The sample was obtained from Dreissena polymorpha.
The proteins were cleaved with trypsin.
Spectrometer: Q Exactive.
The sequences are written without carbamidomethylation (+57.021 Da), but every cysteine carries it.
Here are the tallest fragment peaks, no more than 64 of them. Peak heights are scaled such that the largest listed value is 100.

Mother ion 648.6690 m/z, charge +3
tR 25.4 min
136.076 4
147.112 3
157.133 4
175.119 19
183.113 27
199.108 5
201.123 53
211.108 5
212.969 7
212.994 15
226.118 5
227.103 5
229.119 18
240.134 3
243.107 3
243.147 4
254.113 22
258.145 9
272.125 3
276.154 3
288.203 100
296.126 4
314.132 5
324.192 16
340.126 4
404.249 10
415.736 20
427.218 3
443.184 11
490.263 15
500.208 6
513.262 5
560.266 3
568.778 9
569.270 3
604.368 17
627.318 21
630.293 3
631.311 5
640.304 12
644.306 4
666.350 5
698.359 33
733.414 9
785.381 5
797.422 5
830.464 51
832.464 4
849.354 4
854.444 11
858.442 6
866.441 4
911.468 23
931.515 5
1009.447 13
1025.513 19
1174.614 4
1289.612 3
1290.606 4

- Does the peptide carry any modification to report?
  The answer is no.

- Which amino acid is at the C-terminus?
  Lysine, K.

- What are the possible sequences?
  EVLANKDNETPESIKEK
Assignment confidence: 99%
Other candidates: none found

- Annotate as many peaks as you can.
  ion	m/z
y1	147.112
a2	201.123
b2-18	211.108
b2	229.119
y2-18	258.145
y2	276.154
b3-18	324.192
y3	404.249
y7(2+)	415.736
PESI internal	427.218
y5	604.368
y6	733.414
y7	830.464
y15(2+)	858.442
b8-18	866.441
y8	931.515
y10	1174.614
y11	1289.612
y11 13C	1290.606

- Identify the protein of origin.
  Uncharacterized protein (DPMN_167084, A0A9D4EY43), residues 622 to 638.

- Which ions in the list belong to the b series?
  b2.

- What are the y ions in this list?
  y1, y2, y3, y5, y6, y7, y8, y10, y11 and y15.

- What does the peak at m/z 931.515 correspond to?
  m/z 931.515, ion y8, the last 8 residues (TPESIKEK), charge 1+.